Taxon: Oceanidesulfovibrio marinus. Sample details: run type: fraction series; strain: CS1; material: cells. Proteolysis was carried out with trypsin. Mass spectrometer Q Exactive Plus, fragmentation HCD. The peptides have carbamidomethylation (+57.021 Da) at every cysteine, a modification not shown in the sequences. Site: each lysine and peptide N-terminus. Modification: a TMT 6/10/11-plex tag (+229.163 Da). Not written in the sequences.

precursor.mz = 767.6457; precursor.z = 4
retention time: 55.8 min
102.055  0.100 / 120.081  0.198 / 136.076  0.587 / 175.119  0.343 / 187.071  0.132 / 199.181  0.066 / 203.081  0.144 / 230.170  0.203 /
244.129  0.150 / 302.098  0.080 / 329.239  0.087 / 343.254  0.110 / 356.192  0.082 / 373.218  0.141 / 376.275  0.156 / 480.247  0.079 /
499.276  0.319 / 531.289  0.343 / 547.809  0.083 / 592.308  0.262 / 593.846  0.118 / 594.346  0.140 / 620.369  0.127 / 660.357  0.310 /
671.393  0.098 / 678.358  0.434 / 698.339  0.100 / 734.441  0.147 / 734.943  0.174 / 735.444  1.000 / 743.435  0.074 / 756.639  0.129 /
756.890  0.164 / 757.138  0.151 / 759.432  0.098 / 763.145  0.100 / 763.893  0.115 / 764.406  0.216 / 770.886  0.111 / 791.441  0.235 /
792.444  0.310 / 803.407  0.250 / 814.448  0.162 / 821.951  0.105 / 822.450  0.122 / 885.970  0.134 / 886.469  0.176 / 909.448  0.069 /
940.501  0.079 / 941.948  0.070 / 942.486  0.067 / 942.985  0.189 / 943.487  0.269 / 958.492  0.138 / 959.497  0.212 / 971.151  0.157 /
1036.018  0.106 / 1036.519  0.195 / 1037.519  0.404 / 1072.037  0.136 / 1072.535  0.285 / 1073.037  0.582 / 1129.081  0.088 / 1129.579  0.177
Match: no reliable match
Neutral mass: 3066.554 Da